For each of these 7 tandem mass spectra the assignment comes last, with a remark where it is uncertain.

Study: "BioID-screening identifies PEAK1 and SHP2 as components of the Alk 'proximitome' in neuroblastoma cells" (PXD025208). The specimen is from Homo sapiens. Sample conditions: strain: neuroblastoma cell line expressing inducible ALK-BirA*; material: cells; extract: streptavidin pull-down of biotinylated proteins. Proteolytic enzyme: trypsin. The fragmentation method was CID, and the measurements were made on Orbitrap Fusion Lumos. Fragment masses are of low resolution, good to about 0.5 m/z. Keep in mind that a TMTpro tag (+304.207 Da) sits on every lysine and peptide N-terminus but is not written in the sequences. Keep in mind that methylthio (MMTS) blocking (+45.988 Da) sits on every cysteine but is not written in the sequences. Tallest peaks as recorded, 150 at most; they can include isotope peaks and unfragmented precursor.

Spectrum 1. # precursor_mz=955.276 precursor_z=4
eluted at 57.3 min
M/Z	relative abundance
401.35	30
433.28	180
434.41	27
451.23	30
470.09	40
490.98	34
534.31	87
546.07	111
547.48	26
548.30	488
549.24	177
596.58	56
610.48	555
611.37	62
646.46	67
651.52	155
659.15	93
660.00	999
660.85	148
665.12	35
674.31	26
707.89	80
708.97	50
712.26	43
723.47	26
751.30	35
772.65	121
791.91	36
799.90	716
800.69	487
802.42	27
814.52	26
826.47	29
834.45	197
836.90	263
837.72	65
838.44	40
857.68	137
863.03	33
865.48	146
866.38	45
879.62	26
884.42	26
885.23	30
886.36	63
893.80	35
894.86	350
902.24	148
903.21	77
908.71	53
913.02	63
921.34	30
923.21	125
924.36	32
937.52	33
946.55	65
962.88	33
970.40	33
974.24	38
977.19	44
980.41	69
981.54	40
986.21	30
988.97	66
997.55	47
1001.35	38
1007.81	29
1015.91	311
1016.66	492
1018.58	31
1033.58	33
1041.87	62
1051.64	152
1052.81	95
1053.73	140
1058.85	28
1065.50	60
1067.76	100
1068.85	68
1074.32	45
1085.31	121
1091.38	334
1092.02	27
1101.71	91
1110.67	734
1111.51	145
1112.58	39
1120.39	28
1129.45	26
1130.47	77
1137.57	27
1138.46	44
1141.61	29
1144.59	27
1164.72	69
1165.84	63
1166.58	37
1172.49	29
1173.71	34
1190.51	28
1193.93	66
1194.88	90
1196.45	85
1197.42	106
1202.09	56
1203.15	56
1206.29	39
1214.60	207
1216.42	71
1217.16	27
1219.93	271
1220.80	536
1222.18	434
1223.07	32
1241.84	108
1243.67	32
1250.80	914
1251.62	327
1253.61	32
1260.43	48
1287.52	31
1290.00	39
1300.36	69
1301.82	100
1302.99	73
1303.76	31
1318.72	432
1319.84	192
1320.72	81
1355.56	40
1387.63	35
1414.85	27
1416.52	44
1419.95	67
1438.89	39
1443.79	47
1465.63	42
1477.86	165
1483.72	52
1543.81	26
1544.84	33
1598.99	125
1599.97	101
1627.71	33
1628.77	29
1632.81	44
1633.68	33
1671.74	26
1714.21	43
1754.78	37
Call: QKPQEVPQEN(+0.98)GMEDPSISFSKPK (very likely, 95%)
PTMs: deamidation on N10 | Theoretical neutral mass: 3817.0714 Da | Cleavages seen: 16 of 22 | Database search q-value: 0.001 | From protein: Nucleolar protein 56 (NOP56, O00567)
Peak identities: 451.23 y1 | 534.31 y4²⁺ | 546.07 b4²⁺ | 548.30 y2 | 549.24 y2 13C | 610.48 b5²⁺ | 651.52 y6²⁺ | 660.00 b6²⁺ | 707.89 y7²⁺ | 772.65 b8²⁺ | 799.90 y9²⁺ | 834.45 y17³⁺ | 836.90 b9²⁺ | 857.68 y10²⁺ | 865.48 b2 | 866.38 b2 13C | 894.86 b10²⁺ | 923.21 b11²⁺ | 1015.91 y13²⁺ | 1067.76 y4 | 1068.85 y4 13C | 1101.71 b14-H2O²⁺ | 1110.67 b14²⁺ | 1214.60 y5 | 1250.80 y17²⁺ | 1301.82 y6 | 1302.99 y6 13C | 1318.72 b6 | 1319.84 b6 13C | 1414.85 y7 | 1543.81 b8 | 1598.99 y9 | 1599.97 y9 13C

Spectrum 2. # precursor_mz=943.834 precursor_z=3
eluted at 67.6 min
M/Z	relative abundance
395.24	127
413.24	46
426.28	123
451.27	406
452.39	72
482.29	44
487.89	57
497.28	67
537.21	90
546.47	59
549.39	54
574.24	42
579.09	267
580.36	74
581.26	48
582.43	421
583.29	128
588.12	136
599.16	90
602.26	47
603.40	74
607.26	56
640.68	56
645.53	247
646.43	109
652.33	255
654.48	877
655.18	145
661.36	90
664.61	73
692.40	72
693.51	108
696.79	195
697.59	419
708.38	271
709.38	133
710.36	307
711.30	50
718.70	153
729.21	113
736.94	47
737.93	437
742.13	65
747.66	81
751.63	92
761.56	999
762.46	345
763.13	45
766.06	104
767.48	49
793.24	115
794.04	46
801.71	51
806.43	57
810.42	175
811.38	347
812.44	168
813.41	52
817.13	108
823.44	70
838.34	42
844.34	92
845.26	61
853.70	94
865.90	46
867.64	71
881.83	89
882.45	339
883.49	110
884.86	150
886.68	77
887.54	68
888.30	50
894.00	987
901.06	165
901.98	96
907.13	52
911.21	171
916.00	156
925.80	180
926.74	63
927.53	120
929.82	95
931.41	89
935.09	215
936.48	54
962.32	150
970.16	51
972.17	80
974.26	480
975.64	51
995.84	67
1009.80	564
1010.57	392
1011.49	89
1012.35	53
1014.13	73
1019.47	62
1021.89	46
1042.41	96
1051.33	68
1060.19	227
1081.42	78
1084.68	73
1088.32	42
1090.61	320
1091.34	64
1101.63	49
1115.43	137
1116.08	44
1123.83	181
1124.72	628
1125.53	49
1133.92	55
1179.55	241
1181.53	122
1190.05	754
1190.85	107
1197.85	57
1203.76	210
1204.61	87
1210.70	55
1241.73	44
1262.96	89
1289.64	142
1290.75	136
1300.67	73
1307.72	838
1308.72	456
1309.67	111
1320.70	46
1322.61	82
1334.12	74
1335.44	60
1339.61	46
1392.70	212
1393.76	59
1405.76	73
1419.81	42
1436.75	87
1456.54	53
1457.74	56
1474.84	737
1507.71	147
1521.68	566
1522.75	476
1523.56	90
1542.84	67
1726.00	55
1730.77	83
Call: M(+15.99)HILEETFAEPSLQATQMK via the M+1 peak (very likely, 95%) / MH(+15.99)ILEETFAEPSLQATQMK via the M+1 peak (long shot, 5%)
The doubt is over which residue is modified.
PTMs: oxidation on M1 | Theoretical neutral mass: 2827.4745 Da | Cleavages seen: 12 of 18 | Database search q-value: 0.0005 | From protein: Myocardin-related transcription factor B (MRTFB, Q9ULH7)
Peak identities (first sequence): 451.27 y1 | 452.39 y1 13C | 537.21 b6²⁺ | 582.43 y2 | 583.29 y2 13C | 654.48 y9²⁺ | 661.36 b8²⁺ | 692.40 y3-H2O | 696.79 b9²⁺ | 710.36 y3 | 711.30 y3 13C | 718.70 y10²⁺ | 761.56 b10²⁺ | 811.38 y4 | 812.44 y4 13C | 844.34 b12-H2O²⁺ | 853.70 b12²⁺ | 882.45 y5 | 883.49 y5 13C | 901.06 b13-H2O²⁺ | 974.26 b14²⁺ | 1009.80 b15²⁺ | 1010.57 y6 | 1011.49 y6 13C | 1060.19 b16²⁺ | 1190.05 b18²⁺ | 1210.70 y8 | 1289.64 y9-H2O | 1290.75 y9-H2O 13C | 1307.72 y9 | 1308.72 y9 13C | 1392.70 b9 | 1393.76 b9 13C | 1436.75 y10 | 1507.71 y11 | 1521.68 b10 | 1522.75 b10 13C

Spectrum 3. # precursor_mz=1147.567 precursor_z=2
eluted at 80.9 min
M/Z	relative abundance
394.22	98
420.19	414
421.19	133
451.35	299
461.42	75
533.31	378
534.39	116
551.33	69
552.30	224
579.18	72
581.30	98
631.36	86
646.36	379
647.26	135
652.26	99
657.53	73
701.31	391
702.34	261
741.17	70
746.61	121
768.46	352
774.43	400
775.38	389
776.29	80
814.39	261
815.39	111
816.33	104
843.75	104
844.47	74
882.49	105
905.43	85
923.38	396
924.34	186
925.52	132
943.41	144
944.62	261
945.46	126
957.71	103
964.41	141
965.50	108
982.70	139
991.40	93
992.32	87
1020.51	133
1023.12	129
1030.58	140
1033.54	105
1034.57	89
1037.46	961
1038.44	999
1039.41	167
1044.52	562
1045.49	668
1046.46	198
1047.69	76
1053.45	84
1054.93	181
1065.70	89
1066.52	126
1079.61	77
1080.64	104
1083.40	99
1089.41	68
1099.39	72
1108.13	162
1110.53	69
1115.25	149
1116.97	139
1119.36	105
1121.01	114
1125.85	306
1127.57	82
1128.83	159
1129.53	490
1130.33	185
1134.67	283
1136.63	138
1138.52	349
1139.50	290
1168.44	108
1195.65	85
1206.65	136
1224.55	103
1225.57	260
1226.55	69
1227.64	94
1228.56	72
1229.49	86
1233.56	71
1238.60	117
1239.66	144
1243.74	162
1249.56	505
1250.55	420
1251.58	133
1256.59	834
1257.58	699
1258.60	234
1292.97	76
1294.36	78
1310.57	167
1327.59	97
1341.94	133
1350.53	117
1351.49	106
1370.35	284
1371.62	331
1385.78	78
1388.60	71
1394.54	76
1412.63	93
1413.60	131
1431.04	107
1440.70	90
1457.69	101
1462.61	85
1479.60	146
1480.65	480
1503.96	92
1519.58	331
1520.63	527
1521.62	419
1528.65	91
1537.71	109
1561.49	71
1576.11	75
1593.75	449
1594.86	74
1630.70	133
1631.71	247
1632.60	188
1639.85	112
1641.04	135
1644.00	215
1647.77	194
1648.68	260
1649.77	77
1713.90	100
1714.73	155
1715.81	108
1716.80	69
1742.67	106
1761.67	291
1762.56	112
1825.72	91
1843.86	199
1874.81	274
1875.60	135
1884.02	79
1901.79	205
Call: DILQCN(+0.98)PDTEICTK (very likely, 85%)
PTMs: deamidation on N6 | Theoretical neutral mass: 2293.0959 Da | Cleavages seen: 12 of 13 | From protein: Kinase D-interacting substrate of 220 kDa (KIDINS220, Q9ULH0)
Peak identities: 420.19 b1 | 421.19 b1 13C | 451.35 y1 | 533.31 b2 | 534.39 b2 13C | 552.30 y2 | 646.36 b3 | 647.26 b3 13C | 701.31 y3 | 774.43 b4 | 814.39 y4 | 815.39 y4 13C | 905.43 b5-H2O | 923.38 b5 | 924.34 b5 13C | 943.41 y5 | 1020.51 b6-H2O | 1038.44 b6 | 1039.41 b6 13C | 1044.52 y6 | 1138.52 precursor-H2O²⁺ | 1233.56 b8-NH3 | 1238.60 y8-H2O | 1256.59 y8 | 1257.58 y8 13C | 1371.62 y9 | 1462.61 b10-H2O | 1480.65 b10 | 1520.63 y10 | 1521.62 y10 13C | 1593.75 b11 | 1594.86 b11 13C | 1630.70 y11-H2O | 1648.68 y11 | 1649.77 y11 13C | 1742.67 b12 | 1761.67 y12 | 1762.56 y12 13C | 1825.72 b13-H2O | 1843.86 b13 | 1874.81 y13

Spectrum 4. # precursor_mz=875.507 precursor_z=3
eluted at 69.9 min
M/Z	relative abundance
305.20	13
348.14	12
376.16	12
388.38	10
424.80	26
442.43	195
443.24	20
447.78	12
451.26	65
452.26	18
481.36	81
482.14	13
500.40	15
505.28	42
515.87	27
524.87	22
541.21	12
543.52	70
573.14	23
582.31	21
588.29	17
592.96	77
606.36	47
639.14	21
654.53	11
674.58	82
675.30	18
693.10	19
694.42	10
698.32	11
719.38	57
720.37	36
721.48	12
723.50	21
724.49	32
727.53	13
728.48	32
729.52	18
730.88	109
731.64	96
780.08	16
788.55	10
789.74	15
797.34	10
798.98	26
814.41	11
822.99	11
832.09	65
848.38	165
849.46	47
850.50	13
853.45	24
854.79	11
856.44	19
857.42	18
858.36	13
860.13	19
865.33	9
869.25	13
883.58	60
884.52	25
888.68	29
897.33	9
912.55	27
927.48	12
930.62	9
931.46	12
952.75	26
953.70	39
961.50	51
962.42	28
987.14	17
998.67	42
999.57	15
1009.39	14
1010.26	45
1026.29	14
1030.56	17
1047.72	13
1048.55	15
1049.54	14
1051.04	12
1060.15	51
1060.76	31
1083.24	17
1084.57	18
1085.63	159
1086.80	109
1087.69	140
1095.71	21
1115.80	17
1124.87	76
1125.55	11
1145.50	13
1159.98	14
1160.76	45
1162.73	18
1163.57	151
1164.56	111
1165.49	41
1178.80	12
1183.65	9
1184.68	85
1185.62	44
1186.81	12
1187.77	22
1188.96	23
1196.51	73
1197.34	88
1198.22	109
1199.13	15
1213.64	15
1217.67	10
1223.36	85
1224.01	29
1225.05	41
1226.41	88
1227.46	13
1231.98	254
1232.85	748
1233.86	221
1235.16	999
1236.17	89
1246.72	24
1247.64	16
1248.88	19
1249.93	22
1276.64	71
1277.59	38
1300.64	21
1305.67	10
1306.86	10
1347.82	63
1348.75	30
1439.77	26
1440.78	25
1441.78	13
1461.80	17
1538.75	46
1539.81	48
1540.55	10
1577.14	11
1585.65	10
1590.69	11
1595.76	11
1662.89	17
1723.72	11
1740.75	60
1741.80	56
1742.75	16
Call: AETLELSDLYVSDKK via the M+1 peak (near certain, 99%)
PTMs: only the fixed ones | Theoretical neutral mass: 2622.4938 Da | Cleavages seen: 13 of 14 | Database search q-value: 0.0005 | From protein: EH domain-binding protein 1 (EHBP1, Q8NDI1)
Peak identities: 442.43 y2²⁺ | 451.26 y1 | 452.26 y1 13C | 481.36 b6²⁺ | 505.28 b2 | 515.87 b7-H2O²⁺ | 524.87 b7²⁺ | 582.31 b8²⁺ | 606.36 b3 | 674.58 y6²⁺ | 719.38 b4 | 730.88 y7²⁺ | 832.09 y9²⁺ | 848.38 b5 | 849.46 b5 13C | 883.58 y2 | 884.52 y2 13C | 888.68 y10²⁺ | 961.50 b6 | 962.42 b6 13C | 998.67 y3 | 999.57 y3 13C | 1060.15 y13²⁺ | 1085.63 y4 | 1086.80 y4 13C | 1163.57 b8 | 1164.56 b8 13C | 1184.68 y5 | 1185.62 y5 13C | 1276.64 b9 | 1277.59 b9 13C | 1347.82 y6 | 1348.75 y6 13C | 1439.77 b10 | 1440.78 b10 13C | 1538.75 b11 | 1539.81 b11 13C | 1740.75 b13 | 1741.80 b13 13C

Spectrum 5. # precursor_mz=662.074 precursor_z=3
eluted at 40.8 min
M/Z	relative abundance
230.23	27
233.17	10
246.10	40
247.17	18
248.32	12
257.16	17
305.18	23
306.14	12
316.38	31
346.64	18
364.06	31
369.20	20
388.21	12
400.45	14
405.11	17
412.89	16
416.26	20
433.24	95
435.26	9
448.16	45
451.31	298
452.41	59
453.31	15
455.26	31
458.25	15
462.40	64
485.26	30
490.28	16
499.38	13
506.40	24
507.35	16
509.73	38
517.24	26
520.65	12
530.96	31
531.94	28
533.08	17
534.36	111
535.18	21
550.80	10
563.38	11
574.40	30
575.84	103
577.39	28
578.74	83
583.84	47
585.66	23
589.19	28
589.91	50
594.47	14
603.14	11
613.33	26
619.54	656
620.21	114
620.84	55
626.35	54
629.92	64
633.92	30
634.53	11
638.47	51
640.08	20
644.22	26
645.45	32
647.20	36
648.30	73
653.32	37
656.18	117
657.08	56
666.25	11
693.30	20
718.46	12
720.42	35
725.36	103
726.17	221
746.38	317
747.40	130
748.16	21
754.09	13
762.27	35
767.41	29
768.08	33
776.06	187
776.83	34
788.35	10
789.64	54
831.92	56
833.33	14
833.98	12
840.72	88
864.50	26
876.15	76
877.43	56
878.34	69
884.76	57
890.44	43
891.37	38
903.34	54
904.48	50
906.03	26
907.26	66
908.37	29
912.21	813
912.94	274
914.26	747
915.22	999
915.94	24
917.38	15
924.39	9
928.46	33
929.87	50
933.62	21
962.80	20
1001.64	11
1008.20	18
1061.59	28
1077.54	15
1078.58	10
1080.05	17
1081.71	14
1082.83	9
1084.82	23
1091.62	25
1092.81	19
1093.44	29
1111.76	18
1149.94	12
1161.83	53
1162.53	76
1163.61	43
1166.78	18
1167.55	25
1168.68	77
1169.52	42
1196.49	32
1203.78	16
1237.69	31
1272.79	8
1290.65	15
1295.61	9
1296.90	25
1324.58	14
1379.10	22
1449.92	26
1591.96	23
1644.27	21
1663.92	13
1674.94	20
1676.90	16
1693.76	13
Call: QTPDSGKPLK via the M+1 peak (near certain, 99%)
PTMs: only the fixed ones | Theoretical neutral mass: 1982.1982 Da | Cleavages seen: 6 of 9 | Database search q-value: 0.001 | From protein: Proliferation marker protein Ki-67 (MKI67, P46013)
Peak identities: 433.24 b1 | 451.31 y1 | 452.41 y1 13C | 506.40 a2 | 517.24 b2-NH3 | 534.36 b2 | 535.18 b2 13C | 575.84 y5²⁺ | 613.33 b3-H2O | 619.54 y6²⁺ | 725.36 y8²⁺ | 746.38 b4 | 747.40 b4 13C | 776.06 y9²⁺ | 890.44 b6 | 1237.69 y6 | 1449.92 y8

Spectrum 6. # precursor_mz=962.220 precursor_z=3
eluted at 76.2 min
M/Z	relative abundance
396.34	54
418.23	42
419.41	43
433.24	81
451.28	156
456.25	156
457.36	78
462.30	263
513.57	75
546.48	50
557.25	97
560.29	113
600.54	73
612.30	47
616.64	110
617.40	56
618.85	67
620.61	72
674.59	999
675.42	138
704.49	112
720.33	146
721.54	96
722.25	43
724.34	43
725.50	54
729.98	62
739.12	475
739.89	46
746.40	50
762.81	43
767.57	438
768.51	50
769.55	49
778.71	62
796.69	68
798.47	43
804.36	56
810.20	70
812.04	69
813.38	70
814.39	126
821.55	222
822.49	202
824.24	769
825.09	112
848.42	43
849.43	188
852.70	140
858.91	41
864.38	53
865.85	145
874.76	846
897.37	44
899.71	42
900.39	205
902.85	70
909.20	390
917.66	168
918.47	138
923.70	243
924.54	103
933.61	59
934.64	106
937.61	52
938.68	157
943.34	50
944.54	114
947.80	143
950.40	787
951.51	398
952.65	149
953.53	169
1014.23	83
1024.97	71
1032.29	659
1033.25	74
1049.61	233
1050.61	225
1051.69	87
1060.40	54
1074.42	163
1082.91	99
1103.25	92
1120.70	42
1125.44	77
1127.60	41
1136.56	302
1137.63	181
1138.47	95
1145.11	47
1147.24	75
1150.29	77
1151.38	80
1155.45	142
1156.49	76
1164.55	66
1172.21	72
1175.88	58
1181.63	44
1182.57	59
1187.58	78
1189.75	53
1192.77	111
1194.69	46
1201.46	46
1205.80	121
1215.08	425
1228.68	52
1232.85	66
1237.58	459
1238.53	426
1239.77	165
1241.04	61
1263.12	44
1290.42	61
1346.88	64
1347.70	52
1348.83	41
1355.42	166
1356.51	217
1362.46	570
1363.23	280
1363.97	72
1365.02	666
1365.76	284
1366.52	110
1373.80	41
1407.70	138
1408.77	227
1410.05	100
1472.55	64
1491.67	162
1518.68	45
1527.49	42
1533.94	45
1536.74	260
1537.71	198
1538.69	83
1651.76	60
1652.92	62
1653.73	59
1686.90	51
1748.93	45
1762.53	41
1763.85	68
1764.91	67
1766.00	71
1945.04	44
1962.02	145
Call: SKVPVLDEGLTSVETYTPAIR via the M+1 peak (near certain, 99%)
PTMs: only the fixed ones | Theoretical neutral mass: 2882.6250 Da | Cleavages seen: 15 of 20 | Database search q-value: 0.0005 | From protein: Protein ELYS (AHCTF1, Q8WYP5)
Peak identities: 456.25 y4 | 462.30 b3²⁺ | 557.25 y5 | 674.59 b7²⁺ | 704.49 y13²⁺ | 720.33 y6 | 739.12 b8²⁺ | 767.57 b9²⁺ | 804.36 y7-NH3 | 821.55 y7 | 824.24 b10²⁺ | 874.76 b11²⁺ | 909.20 b12-H2O²⁺ | 923.70 b3 or y17-H2O²⁺ | 950.40 y8 | 951.51 y8 13C | 1032.29 b14²⁺ | 1049.61 y9 | 1082.91 b15²⁺ | 1136.56 y10 | 1137.63 y10 13C | 1205.80 b17-H2O²⁺ | 1215.08 b17²⁺ | 1232.85 b6 | 1237.58 y11 | 1238.53 y11 13C | 1263.12 b18²⁺ | 1355.42 b20²⁺ | 1407.70 y13 | 1533.94 b9 | 1536.74 y14 | 1537.71 y14 13C | 1651.76 y15 | 1652.92 y15 13C

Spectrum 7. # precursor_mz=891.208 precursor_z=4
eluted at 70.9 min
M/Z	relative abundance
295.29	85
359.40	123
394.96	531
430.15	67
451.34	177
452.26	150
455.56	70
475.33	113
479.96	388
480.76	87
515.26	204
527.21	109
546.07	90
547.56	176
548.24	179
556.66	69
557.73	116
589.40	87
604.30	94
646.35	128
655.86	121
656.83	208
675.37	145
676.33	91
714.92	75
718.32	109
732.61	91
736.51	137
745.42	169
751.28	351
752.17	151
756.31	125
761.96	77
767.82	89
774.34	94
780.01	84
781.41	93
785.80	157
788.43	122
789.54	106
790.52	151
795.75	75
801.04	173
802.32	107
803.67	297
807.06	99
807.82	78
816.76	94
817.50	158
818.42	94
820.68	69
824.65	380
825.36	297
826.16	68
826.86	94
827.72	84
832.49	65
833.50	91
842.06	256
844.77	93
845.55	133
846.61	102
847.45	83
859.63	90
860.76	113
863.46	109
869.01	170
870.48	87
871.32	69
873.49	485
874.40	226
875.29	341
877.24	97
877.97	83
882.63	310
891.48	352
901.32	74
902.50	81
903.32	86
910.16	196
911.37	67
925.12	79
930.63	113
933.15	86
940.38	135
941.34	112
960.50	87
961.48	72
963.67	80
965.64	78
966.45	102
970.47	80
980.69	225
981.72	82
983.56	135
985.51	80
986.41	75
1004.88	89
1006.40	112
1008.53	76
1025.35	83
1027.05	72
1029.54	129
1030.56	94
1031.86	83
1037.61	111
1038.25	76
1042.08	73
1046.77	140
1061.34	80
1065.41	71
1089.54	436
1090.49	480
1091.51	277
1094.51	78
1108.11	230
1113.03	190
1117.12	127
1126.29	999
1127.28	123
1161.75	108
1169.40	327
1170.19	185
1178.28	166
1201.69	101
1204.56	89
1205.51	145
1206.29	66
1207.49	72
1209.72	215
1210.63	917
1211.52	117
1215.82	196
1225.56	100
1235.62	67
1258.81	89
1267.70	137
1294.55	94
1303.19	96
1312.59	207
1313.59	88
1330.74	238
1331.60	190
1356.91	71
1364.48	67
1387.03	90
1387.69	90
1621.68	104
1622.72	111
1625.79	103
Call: GINQALGALPDKGDLM(+15.99)HDPAMDEELER via the M+2 peak (likely, 75%) / GINQALGALP(+15.99)DKGDLMHDPAMDEELER via the M+2 peak (long shot, 5%)
The doubt is over which residue is modified.
From protein: Centriolar satellite-associated tubulin polyglutamylase complex regulator 1 (CSTPP1, Q9H6J7)
Peak identities (first sequence): 394.96 b5²⁺ | 475.33 b2 | 479.96 b7²⁺ | 589.40 b3 | 675.37 y5 | 788.43 b5 | 790.52 y6 | 824.65 b18³⁺ | 925.12 y22³⁺ | 1029.54 b8 | 1030.56 b8 13C | 1089.54 y9 | 1094.51 y16-H2O²⁺ | 1204.56 y10 | 1209.72 y18²⁺